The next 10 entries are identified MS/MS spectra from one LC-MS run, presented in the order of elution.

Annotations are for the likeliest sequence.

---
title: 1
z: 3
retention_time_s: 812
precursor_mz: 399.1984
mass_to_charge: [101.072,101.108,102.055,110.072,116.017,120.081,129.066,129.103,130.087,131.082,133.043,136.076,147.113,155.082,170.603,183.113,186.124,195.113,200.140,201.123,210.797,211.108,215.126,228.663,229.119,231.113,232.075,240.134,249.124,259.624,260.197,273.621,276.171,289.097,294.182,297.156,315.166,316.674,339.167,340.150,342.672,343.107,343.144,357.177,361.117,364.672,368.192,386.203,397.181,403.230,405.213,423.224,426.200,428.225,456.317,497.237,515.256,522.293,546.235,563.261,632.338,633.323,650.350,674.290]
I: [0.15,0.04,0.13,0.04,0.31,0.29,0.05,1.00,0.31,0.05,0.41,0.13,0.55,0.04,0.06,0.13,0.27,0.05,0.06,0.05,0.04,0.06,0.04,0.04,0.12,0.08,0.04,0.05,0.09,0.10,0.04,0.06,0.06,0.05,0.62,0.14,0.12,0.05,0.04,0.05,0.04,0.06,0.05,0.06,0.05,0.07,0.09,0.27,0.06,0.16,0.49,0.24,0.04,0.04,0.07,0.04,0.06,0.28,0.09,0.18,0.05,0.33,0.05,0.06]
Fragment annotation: 101.072 Imm-Q, 101.108 Imm-K, 102.055 Imm-E, 120.081 Imm-F, 129.103 y_1-H2O+, 130.087 y_1-NH3+, 133.043 Imm-C(cam), 147.113 y_1+, 186.124 b_2+, 201.123 int(VE-CO), 211.108 int(VE-H2O), 229.119 int(VE), 232.075 int(AC[Carbamidomethyl]), 273.621 b_5++, 276.171 y_2-H2O+, 289.097 int(C[Carbamidomethyl]Q), 294.182 y_2+, 297.156 b_3-H2O+, 315.166 b_3+, 316.674 y_5-H2O++, 339.167 int(QVE-H2O), 343.107 int(EAC[Carbamidomethyl]-H2O), 357.177 int(QVE), 361.117 int(EAC[Carbamidomethyl]), 368.192 b_4-H2O+, 386.203 b_4+, 397.181 y_6-NH3++, 405.213 y_3-H2O+, 423.224 y_3+, 522.293 y_4+, 546.235 b_5+, 632.338 y_5-H2O+, 633.323 y_5-NH3+, 650.350 y_5+, 674.290 b_6+
Shortlist:
#1 GKEAC[Carbamidomethyl]QVEFK [0.99]
Modified residues: carbamidomethylation on C5
Calculated mass: 1194.5703 Da
Share of listed intensity explained: 75%

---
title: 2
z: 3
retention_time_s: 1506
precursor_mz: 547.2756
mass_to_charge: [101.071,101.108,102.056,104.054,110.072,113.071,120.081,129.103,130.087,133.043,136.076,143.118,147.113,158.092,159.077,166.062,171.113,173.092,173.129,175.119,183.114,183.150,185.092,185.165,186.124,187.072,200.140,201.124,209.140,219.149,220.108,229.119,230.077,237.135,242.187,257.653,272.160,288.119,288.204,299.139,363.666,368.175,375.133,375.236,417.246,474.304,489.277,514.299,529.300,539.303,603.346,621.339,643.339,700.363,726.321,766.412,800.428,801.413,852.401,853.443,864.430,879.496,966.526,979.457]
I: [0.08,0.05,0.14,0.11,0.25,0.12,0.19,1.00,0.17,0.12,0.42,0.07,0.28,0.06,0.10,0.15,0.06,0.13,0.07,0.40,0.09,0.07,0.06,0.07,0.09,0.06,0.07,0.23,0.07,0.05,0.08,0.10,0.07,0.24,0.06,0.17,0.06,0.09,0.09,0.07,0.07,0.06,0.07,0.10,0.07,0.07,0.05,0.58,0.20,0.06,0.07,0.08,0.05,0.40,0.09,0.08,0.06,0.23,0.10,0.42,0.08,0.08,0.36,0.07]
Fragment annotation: 101.108 Imm-K, 102.056 Imm-E, 104.054 Imm-M, 110.072 Imm-H, 158.092 y_1-NH3+, 175.119 y_1+, 209.140 a_2+, 237.135 b_2+, 257.653 y_4++, 272.160 int(LTG), 288.119 int(TGE), 363.666 b_6++, 368.175 b_3+, 417.246 y_3+, 514.299 y_4+, 643.339 y_5+, 700.363 y_6+, 726.321 b_6+, 801.413 y_7+
Shortlist:
#1 VHMKDDLTGEPLER [0.99]
Modified residues: none
Calculated mass: 1638.8036 Da
Share of listed intensity explained: 34%

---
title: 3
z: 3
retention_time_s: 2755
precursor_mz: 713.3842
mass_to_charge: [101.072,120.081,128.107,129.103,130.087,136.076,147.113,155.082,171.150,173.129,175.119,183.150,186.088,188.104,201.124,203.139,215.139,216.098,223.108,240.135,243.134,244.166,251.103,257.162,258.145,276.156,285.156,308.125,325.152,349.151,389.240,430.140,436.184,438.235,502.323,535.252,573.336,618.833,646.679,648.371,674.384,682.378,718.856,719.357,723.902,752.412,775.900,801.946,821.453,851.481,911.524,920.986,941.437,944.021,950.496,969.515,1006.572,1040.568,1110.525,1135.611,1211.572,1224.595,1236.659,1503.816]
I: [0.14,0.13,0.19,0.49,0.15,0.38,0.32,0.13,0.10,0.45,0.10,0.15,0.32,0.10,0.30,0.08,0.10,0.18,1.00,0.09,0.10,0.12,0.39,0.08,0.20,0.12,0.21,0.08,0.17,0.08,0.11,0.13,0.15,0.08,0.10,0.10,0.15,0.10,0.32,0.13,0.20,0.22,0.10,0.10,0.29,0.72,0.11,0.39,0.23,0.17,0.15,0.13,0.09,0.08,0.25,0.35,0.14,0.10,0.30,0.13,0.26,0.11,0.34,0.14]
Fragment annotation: 120.081 Imm-F, 129.103 y_1-H2O+, 130.087 y_1-NH3+, 136.076 Imm-Y, 147.113 y_1+, 173.129 a_2+, 201.124 b_2+, 258.145 y_2-H2O+, 276.156 y_2+, 389.240 y_3+, 502.323 y_4+, 646.679 y_16+++, 911.524 y_7+, 920.986 y_15++, 969.515 y_16++, 1040.568 y_8+
Shortlist:
#1 VTPSKDINDKEFYVIIEK [0.90]
Modified residues: none
Calculated mass: 2137.1307 Da
Share of listed intensity explained: 29%
Apparently also in the isolation window: SYGQVVGPITETTRPLYQK (3+), giving 251.103 b_2+, 308.125 b_3+, 436.184 b_4+, 438.235 y_3+, 535.252 b_5+, 648.371 y_5+, 1006.572 y_8+, 1135.611 y_9+, 1236.659 y_10+, 1503.816 y_13+

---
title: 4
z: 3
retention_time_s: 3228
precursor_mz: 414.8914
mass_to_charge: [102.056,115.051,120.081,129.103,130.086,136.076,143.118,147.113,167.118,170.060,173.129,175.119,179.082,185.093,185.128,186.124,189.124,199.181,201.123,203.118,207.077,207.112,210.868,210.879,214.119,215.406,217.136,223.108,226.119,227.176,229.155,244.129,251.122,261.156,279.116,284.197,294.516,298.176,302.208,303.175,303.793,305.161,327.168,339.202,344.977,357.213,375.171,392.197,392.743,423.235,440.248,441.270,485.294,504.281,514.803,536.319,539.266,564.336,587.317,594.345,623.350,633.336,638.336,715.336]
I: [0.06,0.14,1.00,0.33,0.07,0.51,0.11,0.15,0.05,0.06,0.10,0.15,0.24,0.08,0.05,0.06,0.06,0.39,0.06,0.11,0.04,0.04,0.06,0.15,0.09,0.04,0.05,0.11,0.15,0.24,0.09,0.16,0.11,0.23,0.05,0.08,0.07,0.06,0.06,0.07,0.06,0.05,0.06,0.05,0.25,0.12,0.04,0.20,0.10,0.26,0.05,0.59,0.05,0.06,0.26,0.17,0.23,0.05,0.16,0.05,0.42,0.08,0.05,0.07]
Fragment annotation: 120.081 Imm-F, 129.103 y_1-H2O+, 130.086 y_1-NH3+, 147.113 y_1+, 226.119 b_2-H2O+, 244.129 b_2+, 261.156 y_2+, 339.202 b_3-H2O+, 357.213 b_3+, 375.171 y_3-NH3+, 392.197 y_3+, 504.281 b_4+, 539.266 y_4+, 587.317 b_5-H2O+, 638.336 y_5+
Shortlist:
#1 KDLFTVFMNK [0.99]
Modified residues: none
Calculated mass: 1241.6478 Da
Share of listed intensity explained: 33%

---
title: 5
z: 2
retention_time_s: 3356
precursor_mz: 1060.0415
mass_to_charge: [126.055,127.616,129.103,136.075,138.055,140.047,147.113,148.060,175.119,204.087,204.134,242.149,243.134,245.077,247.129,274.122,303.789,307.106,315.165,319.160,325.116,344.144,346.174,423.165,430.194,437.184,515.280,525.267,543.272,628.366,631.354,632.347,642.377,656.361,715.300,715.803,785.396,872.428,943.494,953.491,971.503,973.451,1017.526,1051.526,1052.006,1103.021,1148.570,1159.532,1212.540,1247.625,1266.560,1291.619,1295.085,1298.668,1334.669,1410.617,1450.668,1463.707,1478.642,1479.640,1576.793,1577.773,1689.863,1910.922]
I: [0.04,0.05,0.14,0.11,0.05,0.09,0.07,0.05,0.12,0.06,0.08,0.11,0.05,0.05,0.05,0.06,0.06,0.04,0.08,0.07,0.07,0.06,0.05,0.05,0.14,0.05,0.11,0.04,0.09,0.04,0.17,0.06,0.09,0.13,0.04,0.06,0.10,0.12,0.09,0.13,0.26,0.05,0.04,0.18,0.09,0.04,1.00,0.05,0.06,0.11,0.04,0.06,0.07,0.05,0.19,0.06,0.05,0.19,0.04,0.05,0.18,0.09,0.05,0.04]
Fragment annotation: 136.075 Imm-Y, 175.119 y_1+, 242.149 int(IQ), 243.134 int(LE), 245.077 int(ED), 315.165 b_3+, 430.194 b_4+, 515.280 a_5+, 525.267 b_5-H2O+, 543.272 b_5+, 628.366 a_6+, 631.354 y_5+, 656.361 b_6+, 785.396 b_7+, 872.428 b_8+, 953.491 b_9-H2O+, 971.503 b_9+, 1051.526 y_9+, 1148.570 y_10+, 1247.625 y_11+, 1334.669 y_12+, 1463.707 y_13+, 1576.793 y_14+, 1689.863 y_15+
Shortlist:
#1 KGEDLLESVPYAADTIQNR [0.99]
Modified residues: none
Calculated mass: 2118.0593 Da
Share of listed intensity explained: 61%

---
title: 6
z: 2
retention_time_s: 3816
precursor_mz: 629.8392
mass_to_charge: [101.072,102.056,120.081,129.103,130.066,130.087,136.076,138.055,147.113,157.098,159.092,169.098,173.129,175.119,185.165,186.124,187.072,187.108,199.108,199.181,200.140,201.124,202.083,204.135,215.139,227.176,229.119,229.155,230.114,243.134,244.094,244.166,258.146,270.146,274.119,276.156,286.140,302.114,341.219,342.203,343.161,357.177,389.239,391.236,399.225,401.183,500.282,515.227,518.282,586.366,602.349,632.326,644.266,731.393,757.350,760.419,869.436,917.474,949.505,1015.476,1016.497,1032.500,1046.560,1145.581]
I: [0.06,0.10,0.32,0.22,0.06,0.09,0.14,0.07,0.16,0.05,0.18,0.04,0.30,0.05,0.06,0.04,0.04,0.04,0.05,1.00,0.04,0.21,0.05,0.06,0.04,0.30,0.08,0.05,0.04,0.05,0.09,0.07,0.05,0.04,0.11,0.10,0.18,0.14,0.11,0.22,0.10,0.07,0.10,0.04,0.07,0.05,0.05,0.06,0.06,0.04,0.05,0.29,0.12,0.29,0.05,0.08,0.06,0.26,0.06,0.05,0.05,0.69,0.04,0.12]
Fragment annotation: 102.056 Imm-E, 129.103 y_1-H2O+, 130.087 y_1-NH3+, 147.113 y_1+, 159.092 Imm-W, 199.181 a_2+, 201.124 int(LD-CO), 215.139 int(EI-CO), 227.176 b_2+, 229.119 int(LD), 243.134 int(EI), 244.094 int(NE), 258.146 y_2-H2O+, 274.119 int(DW-CO), 276.156 y_2+, 302.114 int(DW), 342.203 b_3+, 343.161 int(VNE), 357.177 int(NEI), 389.239 y_3+, 401.183 int(DWV), 515.227 int(DWVN), 518.282 y_4+, 632.326 y_5+, 731.393 y_6+, 917.474 y_7+, 1015.476 y_8-NH3+, 1032.500 y_8+, 1145.581 y_9+
Shortlist:
#1 LLDWVNEIEK [0.99]
Modified residues: none
Calculated mass: 1257.6605 Da
Share of listed intensity explained: 66%

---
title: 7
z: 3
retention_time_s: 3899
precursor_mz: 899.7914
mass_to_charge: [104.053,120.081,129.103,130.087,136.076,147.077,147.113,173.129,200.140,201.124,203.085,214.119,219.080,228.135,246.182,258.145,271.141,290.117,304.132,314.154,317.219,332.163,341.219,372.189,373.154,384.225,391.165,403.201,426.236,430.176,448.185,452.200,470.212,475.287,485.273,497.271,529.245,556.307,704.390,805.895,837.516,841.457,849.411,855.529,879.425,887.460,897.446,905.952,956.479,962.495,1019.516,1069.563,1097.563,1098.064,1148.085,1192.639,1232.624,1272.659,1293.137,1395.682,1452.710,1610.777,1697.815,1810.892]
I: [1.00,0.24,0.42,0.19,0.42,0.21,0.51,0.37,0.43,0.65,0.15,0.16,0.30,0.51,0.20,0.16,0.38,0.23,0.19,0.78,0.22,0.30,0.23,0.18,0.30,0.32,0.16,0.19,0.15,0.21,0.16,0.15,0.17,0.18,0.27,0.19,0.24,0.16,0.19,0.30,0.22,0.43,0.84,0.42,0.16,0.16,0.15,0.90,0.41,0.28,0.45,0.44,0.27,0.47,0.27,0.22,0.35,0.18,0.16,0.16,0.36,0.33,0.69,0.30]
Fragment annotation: 104.053 Imm-M, 129.103 y_1-H2O+, 130.087 y_1-NH3+, 136.076 Imm-Y, 147.113 y_1+, 173.129 a_2+, 200.140 int(NI-CO), 201.124 b_2+, 203.085 int(MA), 214.119 int(VN), 219.080 int(SM), 228.135 int(NI), 246.182 y_2+, 258.145 int(TGV), 271.141 int(GVN), 290.117 int(SMA), 304.132 int(MAT), 314.154 b_3-H2O+, 317.219 y_3+, 332.163 b_3+, 341.219 int(NII), 372.189 int(TGVN), 384.225 int(GVNI), 391.165 int(SMAT), 403.201 b_4+, 475.287 y_5+, 704.390 y_7+, 805.895 y_15++, 841.457 y_8+, 849.411 y_16++, 887.460 b_9+, 897.446 y_17-NH3++, 905.952 y_17++, 956.479 y_9+, 962.495 y_18++, 1019.516 y_19++, 1069.563 y_10+, 1097.563 y_21++, 1098.064 y_21++ isotope, 1148.085 y_22++, 1232.624 y_11+, 1395.682 y_12+, 1452.710 y_13+, 1610.777 y_15+, 1697.815 y_16+, 1810.892 y_17+
Shortlist:
#1 ISMATGVNIISGTGYYLDHTQSAAVK [0.99]
Modified residues: none
Calculated mass: 2696.3480 Da
Share of listed intensity explained: 81%

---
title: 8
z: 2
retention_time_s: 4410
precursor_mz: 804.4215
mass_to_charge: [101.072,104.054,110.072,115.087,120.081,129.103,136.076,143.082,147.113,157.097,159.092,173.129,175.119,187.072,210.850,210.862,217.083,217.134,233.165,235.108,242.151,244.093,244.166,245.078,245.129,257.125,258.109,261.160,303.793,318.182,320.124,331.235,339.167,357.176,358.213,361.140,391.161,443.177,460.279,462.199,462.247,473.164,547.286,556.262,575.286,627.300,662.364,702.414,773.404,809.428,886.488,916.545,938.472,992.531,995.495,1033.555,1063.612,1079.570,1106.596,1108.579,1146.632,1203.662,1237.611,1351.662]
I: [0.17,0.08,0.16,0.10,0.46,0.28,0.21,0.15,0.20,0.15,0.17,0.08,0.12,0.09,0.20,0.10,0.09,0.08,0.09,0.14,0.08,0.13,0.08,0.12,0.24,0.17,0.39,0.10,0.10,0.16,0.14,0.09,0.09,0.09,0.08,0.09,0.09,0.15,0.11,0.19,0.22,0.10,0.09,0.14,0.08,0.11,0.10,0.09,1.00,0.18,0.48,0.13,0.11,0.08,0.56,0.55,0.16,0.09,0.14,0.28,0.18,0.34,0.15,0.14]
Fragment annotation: 115.087 a_2+, 120.081 Imm-F, 129.103 y_1-H2O+, 143.082 b_2+, 147.113 y_1+, 258.109 b_3+, 318.182 int(FGL), 320.124 int(DFG), 331.235 y_3+, 358.213 int(FLP), 391.161 int(ADFG), 443.177 int(PSEE), 460.279 y_4+, 462.199 b_5+, 547.286 a_6+, 556.262 int(PSEEL), 575.286 b_6+, 627.300 int(PSEELA), 773.404 y_7+, 886.488 y_8+, 1033.555 y_9+, 1146.632 y_10+, 1203.662 y_11+
Shortlist:
#1 AADFGLFLPSEELAK [0.99]
Modified residues: none
Calculated mass: 1606.8243 Da
Share of listed intensity explained: 49%
Apparently also in the isolation window: GVVNELGEFTVWTR (2+), giving 157.097 b_2+, 175.119 y_1+, 462.247 y_3+, 662.364 y_5+, 809.428 y_6+, 938.472 y_7+, 995.495 y_8+, 1108.579 y_9+, 1351.662 y_11+

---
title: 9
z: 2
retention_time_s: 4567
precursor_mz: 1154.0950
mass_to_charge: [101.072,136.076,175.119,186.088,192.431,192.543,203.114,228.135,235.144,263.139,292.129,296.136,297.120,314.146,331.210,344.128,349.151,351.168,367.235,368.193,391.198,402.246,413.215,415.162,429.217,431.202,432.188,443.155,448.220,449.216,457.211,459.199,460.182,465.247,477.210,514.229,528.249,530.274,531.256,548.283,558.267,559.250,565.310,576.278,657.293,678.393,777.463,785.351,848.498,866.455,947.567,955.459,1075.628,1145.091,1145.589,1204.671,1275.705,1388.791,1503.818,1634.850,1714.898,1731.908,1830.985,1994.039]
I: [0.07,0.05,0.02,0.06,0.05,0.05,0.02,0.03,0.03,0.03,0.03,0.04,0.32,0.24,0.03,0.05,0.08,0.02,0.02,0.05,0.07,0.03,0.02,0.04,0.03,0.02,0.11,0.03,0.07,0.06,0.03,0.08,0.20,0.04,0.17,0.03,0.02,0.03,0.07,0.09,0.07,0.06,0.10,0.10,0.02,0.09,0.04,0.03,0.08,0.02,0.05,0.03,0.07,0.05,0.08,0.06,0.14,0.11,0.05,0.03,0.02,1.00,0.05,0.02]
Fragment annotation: 101.072 a_1+, 136.076 Imm-Y, 175.119 y_1+, 186.088 b_2+, 228.135 int(QV), 235.144 int(YV-CO), 263.139 int(YV), 292.129 int(QY), 296.136 b_3-H2O+, 297.120 b_3-NH3+, 314.146 b_3+, 331.210 y_3+, 344.128 int(PMD), 349.151 int(GQY), 391.198 int(QYV), 402.246 y_4+, 448.220 int(GQYV), 449.216 a_4+, 457.211 int(PMDI), 459.199 b_4-H2O+, 460.182 b_4-NH3+, 477.210 b_4+, 528.249 int(PMDIA), 548.283 y_5-NH3+, 558.267 b_5-H2O+, 559.250 b_5-NH3+, 565.310 y_5+, 576.278 b_5+, 657.293 int(PMDIAE), 678.393 y_6+, 777.463 y_7+, 848.498 y_8+, 866.455 y_16++, 947.567 y_9+, 1075.628 y_10+, 1145.091 precursor-H2O++, 1145.589 precursor-NH3++, 1204.671 y_11+, 1275.705 y_12+, 1388.791 y_13+, 1503.818 y_14+, 1634.850 y_15+, 1714.898 y_16-NH3+, 1731.908 y_16+, 1830.985 y_17+, 1994.039 y_18+
Shortlist:
#1 QGQYVPMDIAEQVAVIYAGVR [0.99]
Modified residues: none
Calculated mass: 2306.1729 Da
Share of listed intensity explained: 86%

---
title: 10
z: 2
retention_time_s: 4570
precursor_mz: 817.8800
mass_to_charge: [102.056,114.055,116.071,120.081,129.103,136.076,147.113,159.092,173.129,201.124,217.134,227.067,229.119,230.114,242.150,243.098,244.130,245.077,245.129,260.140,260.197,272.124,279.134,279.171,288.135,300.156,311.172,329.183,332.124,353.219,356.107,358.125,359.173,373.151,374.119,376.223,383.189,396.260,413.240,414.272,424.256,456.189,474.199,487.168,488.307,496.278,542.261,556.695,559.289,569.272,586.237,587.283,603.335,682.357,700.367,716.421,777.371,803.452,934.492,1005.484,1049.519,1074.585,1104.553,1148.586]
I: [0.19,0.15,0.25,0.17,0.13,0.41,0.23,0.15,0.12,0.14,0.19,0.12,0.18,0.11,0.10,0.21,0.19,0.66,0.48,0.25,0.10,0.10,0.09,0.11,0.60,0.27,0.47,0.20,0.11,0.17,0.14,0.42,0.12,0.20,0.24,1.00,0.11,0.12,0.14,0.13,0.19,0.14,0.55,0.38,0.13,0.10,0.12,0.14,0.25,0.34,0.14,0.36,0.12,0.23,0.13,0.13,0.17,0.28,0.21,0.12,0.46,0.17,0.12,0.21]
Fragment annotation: 102.056 Imm-E, 114.055 b_1+, 129.103 y_1-H2O+, 147.113 y_1+, 243.098 b_2+, 260.197 y_2+, 356.107 int(EDE-H2O), 358.125 b_3+, 374.119 int(EDE), 487.168 b_4+, 488.307 y_4+, 586.237 b_5+, 603.335 y_5+, 716.421 y_6+, 803.452 y_7+, 934.492 y_8+, 1049.519 y_9+, 1148.586 y_10+
Shortlist:
#1 [Acetyl]-AEDEVDMSLDDIIK [0.99]
Modified residues: acetylation on the N-terminus
Calculated mass: 1633.7393 Da
Share of listed intensity explained: 27%

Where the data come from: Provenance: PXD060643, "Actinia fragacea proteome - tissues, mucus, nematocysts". Species of origin: Actinia fragacea. Conditions of this sample: extract: SDT buffer protein extract, trypsin digest. Enzyme: trypsin. Instrument and fragmentation method: Q Exactive HF, HCD.